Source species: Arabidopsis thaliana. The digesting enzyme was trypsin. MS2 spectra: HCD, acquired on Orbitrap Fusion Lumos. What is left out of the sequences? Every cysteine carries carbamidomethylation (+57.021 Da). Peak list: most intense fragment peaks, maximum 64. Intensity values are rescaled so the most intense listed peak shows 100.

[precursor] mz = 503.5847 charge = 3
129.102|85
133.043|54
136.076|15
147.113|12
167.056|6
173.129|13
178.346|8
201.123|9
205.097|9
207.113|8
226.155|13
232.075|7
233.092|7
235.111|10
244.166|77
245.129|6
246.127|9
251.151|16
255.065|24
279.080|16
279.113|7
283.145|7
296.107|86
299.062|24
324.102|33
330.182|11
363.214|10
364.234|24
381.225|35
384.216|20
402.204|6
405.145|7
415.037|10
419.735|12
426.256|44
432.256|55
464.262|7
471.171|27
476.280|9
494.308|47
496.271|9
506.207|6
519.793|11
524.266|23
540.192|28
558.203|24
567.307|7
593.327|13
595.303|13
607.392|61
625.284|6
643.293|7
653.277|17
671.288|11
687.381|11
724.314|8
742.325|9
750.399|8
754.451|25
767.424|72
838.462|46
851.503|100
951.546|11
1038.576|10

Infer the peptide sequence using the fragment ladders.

Precursor record: m/z 503.5847 | charge 3+ | neutral mass 1507.732 Da.

y ions, from the C-terminus, starting at water plus a proton (19.018):
y1 147.113: +128.095 = K
y2 244.166: +97.053 = P
y3 381.225: +137.059 = H
y4 494.308: +113.083 = L/I
y5 607.392: +113.084 = L/I
y6 767.424: +160.032 = C(+57.02)
y7 838.462: +71.038 = A
y8 951.546: +113.084 = L/I
y9 1038.576: +87.030 = S
From the end of the y ladder to the whole peptide (MH+): 470.16 = a stretch of undetermined residues

The b ladder begins at 1.007 (a proton) and is read from the N-terminus:
b2 324.102: +323.095 = perhaps C(+57.02) + Y (order unknown)
b3 471.171: +147.069 = F
b4 558.203: +87.032 = S
b5 671.288: +113.085 = L/I
b6 742.325: +71.037 = A

These singly charged ions give only part of the sequence: {323.095}FSLACLLHPK. Any L could be I.

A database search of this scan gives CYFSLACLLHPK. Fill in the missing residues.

323.095: C(+57.02)Y, 323.094 by calculation
Calculated mass 1507.732 Da; observed 1507.732 Da.

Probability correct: 0.99
Fragment ions:
| m/z | ion |
|---|---|
| 129.102 | y1-18 |
| 133.043 | a1 |
| 136.076 | imm(Y) |
| 147.113 | y1 |
| 173.129 | SL-28 internal |
| 201.123 | SL internal |
| 226.155 | y2-18 |
| 232.075 | AC internal |
| 244.166 | y2 |
| 251.151 | LH internal |
| 296.107 | a2 |
| 324.102 | b2 |
| 363.214 | y3-18 |
| 364.234 | LLH internal |
| 381.225 | y3 |
| 384.216 | y6^2+ |
| 419.735 | y7^2+ |
| 471.171 | b3 |
| 476.280 | y8^2+ |
| 494.308 | y4 |
| 519.793 | y9^2+ |
| 524.266 | CLLH internal |
| 540.192 | b4-18 |
| 558.203 | b4 |
| 593.327 | y10^2+ |
| 607.392 | y5 |
| 643.293 | a5 |
| 653.277 | b5-18 |
| 671.288 | b5 |
| 724.314 | b6-18 |
| 742.325 | b6 |
| 750.399 | y6-17 |
| 767.424 | y6 |
| 838.462 | y7 |
| 951.546 | y8 |
| 1038.576 | y9 |